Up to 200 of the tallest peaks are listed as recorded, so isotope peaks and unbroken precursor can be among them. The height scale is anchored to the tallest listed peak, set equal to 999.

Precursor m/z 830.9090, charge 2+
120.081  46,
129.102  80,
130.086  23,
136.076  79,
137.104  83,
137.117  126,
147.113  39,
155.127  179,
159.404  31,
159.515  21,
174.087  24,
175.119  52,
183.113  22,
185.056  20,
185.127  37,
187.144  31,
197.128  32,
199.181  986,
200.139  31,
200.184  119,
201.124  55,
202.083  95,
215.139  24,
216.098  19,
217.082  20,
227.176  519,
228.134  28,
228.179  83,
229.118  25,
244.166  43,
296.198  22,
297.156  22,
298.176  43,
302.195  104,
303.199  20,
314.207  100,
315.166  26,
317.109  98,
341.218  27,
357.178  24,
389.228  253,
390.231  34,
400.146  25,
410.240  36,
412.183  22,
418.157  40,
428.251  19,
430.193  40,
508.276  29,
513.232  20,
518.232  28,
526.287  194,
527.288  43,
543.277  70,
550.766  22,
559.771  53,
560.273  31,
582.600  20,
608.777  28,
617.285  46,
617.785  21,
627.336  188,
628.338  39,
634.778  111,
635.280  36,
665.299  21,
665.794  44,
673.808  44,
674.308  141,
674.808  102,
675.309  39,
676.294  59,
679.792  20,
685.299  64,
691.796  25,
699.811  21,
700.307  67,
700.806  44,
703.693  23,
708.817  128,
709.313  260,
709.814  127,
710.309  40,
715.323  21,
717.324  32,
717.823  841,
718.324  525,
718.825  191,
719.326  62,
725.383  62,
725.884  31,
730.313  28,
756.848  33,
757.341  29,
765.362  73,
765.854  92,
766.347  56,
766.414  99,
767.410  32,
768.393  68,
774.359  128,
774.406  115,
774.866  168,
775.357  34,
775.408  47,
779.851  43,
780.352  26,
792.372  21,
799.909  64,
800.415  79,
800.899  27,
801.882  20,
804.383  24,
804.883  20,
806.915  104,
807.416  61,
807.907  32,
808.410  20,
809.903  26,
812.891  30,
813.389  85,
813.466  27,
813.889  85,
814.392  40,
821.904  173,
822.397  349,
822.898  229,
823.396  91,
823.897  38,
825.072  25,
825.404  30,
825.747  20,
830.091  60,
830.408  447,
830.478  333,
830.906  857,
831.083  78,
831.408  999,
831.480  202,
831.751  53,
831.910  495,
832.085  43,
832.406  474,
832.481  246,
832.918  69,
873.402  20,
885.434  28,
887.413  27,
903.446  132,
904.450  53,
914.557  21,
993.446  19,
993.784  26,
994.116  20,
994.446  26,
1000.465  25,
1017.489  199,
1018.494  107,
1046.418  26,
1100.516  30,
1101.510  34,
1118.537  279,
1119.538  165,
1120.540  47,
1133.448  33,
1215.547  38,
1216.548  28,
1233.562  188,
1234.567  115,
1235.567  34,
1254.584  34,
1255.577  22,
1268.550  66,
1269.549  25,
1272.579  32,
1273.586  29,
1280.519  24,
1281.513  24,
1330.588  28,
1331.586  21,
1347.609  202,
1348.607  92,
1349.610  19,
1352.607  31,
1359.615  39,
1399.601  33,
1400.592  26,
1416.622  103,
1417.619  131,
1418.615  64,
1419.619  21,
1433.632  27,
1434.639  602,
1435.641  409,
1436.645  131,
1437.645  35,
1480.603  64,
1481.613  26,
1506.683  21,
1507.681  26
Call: LLSNDTNEFTHSFK(+8.01) (high)
Modifications: a heavy SILAC label on K14 | Molecular formula: C67[13C]6H109N17[15N]2O25 | Cleavages seen: 13 of 13 | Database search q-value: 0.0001 | Source protein: poly(A)-specific ribonuclease (twin, Q8IMX1) | Measured neutral mass: 1659.803 Da | Order not shown by the fragments: none
Fragment matches: y1 (155.13) | y2 (302.20) | y3 (389.23) | y4 (526.29) | y5 (627.34) | y6 (774.41) | y7 (903.45) | y8 (1017.49) | y9 (1118.54) | y9++ (559.77) | y10 (1233.56) | y10++ (617.29) | y11 (1347.61) | y11++ (674.31) | y12 (1434.64) | y12++ (717.82) | y13++ (774.36) | b2 (227.18) | b3 (314.21) | b4 (428.25) | b5 (543.28) | b8 (887.41) | b11 (1272.58) | b12 (1359.62) | b13 (1506.68) | y1-H2O (137.12) | y4-H2O (508.28) | y7-H2O (885.43) | y8-NH3 (1000.47) | y9-H2O (1100.52) | y9-NH3 (1101.51) | y9-H2O++ (550.77) | y10-H2O (1215.55) | y10-NH3++ (608.78) | y11-NH3 (1330.59) | y11-H2O++ (665.30) | y11-NH3++ (665.79) | y12-H2O (1416.62) | y12-NH3 (1417.62) | y12-H2O++ (708.82) | y12-NH3++ (709.31) | y13-H2O++ (765.36) | y13-NH3++ (765.85) | b3-H2O (296.20) | b4-H2O (410.24) | b11-H2O (1254.58) | a2 (199.18) | parent-H2O++ (821.90) | parent-NH3++ (822.40) | parent++ (830.91) | int SN-CO (174.09) | int LS-H2O (183.11) | int LS (201.12) | int SN (202.08) | int TN (216.10) | int DT (217.08) | int LSN-H2O (297.16) | int LSN (315.17) | int SND (317.11) | int SNDT (418.16) | int LSND (430.19) | imm. F (120.08) | a2 13C (200.18) | b2 13C (228.18) | y2 13C (303.20) | y3 13C (390.23) | y4 13C (527.29) | y9++ 13C (560.27) | y10++ 13C (617.79) | y5 13C (628.34) | y11++ 13C (674.81) | y11++ 13C2 (675.31) | y12-NH3++ 13C (709.81) | y12++ 13C (718.32) | y12++ 13C2 (718.83) | y12++ 13C3 (719.33) | y13++ 13C (774.87) | y6 13C (775.41) | parent-NH3++ 13C (822.90) | parent-NH3++ 13C2 (823.40) | parent-NH3++ 13C3 (823.90) | parent++ 13C (831.41) | parent++ 13C2 (831.91) | parent++ 13C3 (832.41) | y7 13C (904.45) | y8 13C (1018.49) | y9 13C (1119.54) | y9 13C2 (1120.54) | y10-H2O 13C (1216.55) | y10 13C (1234.57) | y10 13C2 (1235.57) | b11-H2O 13C (1255.58) | b11 13C (1273.59) | y11-NH3 13C (1331.59) | y11 13C (1348.61) | y11 13C2 (1349.61) | y12-NH3 13C (1418.62) | y12-NH3 13C2 (1419.62) | y12 13C (1435.64) | y12 13C2 (1436.65) | y12 13C3 (1437.65) | b13 13C (1507.68)

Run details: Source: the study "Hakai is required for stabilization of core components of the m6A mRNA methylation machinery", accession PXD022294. The sample was sourced from Drosophila melanogaster. Sample conditions: strain: S2R+; material: cells; silac mix: Hakai knockdown (heavy) vs lacZ control knockdown (light), forward. enzyme=trypsin. Spectra were recorded on Q Exactive Plus using HCD fragmentation.